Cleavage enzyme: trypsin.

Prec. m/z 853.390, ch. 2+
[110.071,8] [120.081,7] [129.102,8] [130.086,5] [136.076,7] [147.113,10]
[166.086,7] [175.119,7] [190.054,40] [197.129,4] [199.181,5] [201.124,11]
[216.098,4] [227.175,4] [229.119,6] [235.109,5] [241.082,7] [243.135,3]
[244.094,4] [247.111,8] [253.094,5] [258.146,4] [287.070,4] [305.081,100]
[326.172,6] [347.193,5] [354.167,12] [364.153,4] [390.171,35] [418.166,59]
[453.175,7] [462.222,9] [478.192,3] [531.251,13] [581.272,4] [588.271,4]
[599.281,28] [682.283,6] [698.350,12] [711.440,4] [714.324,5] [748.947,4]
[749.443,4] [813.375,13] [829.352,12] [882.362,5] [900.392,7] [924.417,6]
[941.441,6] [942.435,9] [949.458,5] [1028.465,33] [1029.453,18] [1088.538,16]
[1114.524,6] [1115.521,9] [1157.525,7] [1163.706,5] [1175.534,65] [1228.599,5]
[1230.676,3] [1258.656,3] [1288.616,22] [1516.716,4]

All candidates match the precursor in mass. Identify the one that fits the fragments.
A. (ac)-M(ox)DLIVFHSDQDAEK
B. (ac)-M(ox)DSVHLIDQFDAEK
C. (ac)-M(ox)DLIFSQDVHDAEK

Option C, (ac)-M(ox)DLIFSQDVHDAEK.

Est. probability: 99%
Fragment matches: 147.113 (y(1)) | 347.193 (y(3)) | 462.222 (y(4)) | 599.281 (y(5)) | 698.350 (y(6)) | 813.375 (y(7)) | 941.441 (y(8)) | 1028.465 (y(9)) | 1175.534 (y(10)) | 588.271 (y(10)++) | 1288.616 (y(11)) | 190.054 (b(1)) | 305.081 (b(2)) | 418.166 (b(3)) | 531.251 (b(4)) | 129.102 (y(1)-H2O) | 130.086 (y(1)-NH3) | 258.146 (y(2)-H2O) | 581.272 (y(5)-H2O) | 1157.525 (y(10)-H2O) | 241.082 (b(2)-CH4SO) | 287.070 (b(2)-H2O) | 354.167 (b(3)-CH4SO) | 390.171 (a(3)) | 199.181 (int. LI-CO) | 201.124 (int. DL-CO) | 216.098 (int. SQ) | 227.175 (int. LI) | 229.119 (int. DL) | 235.109 (int. FS) | 244.094 (int. QD) | 253.094 (int. HD) | 453.175 (int. HDAE) | 478.192 (int. FSQD) | 110.071 (imm. H) | 120.081 (imm. F)